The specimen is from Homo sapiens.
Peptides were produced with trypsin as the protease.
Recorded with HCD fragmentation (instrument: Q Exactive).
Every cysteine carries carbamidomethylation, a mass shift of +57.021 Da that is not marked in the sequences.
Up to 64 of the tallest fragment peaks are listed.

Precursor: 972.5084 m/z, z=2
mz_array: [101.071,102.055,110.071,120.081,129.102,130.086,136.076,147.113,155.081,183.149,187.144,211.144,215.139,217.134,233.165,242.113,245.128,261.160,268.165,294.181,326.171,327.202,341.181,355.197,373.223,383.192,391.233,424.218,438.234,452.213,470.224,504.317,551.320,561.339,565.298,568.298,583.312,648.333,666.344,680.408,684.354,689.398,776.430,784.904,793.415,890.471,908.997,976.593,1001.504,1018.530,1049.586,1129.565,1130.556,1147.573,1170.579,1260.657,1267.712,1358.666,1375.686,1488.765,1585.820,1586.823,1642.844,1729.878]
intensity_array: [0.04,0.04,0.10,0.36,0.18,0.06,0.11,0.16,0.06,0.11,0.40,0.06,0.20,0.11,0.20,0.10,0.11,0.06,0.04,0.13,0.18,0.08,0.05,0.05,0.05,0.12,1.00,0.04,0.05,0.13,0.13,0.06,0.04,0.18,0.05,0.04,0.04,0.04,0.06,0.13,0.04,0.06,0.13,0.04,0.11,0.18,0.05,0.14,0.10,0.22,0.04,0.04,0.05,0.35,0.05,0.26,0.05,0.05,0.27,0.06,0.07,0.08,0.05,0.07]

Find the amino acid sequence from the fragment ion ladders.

The neutral mass of the precursor (m/z 972.5084, 2+) is 1943.002 Da.

y ions: C-terminus first, starting mass water plus a proton (19.018):
y1 147.113: +128.095 = K
y2 294.181: +147.068 = F
y3 391.233: +97.052 = P
y4 504.317: +113.084 = L/I
y5 561.339: +57.022 = G
y6 689.398: +128.059 = Q
y7 776.430: +87.032 = S
y8 890.471: +114.041 = N
y9 1018.530: +128.059 = Q
y10 1147.573: +129.043 = E
y11 1260.657: +113.084 = L/I
y12 1375.686: +115.029 = D
y13 1488.765: +113.079 = L/I
y14 1585.820: +97.055 = P
y15 1642.844: +57.024 = G
y16 1729.878: +87.034 = S
From the last y ion to the intact peptide (MH+): 214.13 = maybe L/I + T; order not shown

The b ions, taken from the N-terminus, build up from a proton (1.007):
b2 215.139: +214.132 = maybe L/I + T; order not shown
b(n) 684.354: +469.215 = an unassigned stretch

Reading, N- to C-terminus: [214.132]SGPLDLEQNSQGLPFK (unresolved stretches are given as masses). L is written for L/I.

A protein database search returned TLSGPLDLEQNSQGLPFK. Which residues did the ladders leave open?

214.132: TL, 214.132 by calculation
Total: 1943.000 Da calculated, 1943.002 Da from the precursor.

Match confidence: high
Fragment matches: 147.113 [y1 +K], 294.181 [y2 +F], 391.233 [y3 +P], 504.317 [y4 +L], 561.339 [y5 +G], 689.398 [y6 +Q], 776.430 [y7 +S], 890.471 [y8 +N], 1018.530 [y9 +Q], 1147.573 [y10 +E], 1260.657 [y11 +L], 1375.686 [y12 +D], 1488.765 [y13 +L], 1585.820 [y14 +P], 793.415 [y14^2], 1642.844 [y15 +G], 1729.878 [y16 +S], 215.139 [b2 +TL], 684.354 [b7], 129.102 [y1-18], 130.086 [y1-17], 373.223 [y3-18], 1001.504 [y9-17], 1129.565 [y10-18], 1130.556 [y10-17], 1358.666 [y12-17], 784.904 [y14-17^2], 341.181 [b4-18], 438.234 [b5-18], 551.320 [b6-18], 666.344 [b7-18], 187.144 [a2], 155.081 [GP internal], 183.149 [PL-28 internal], 211.144 [PL internal], 217.134 [PF-28 internal], 242.113 [SGP internal], 245.128 [PF internal], 268.165 [GPL internal], 326.171 [PLD internal], 355.197 [LSGP internal], 383.192 [GPLD internal], 568.298 [PLDLE internal], 101.071 [Imm-Q], 102.055 [Imm-E], 120.081 [Imm-F], 1586.823 [y14+i]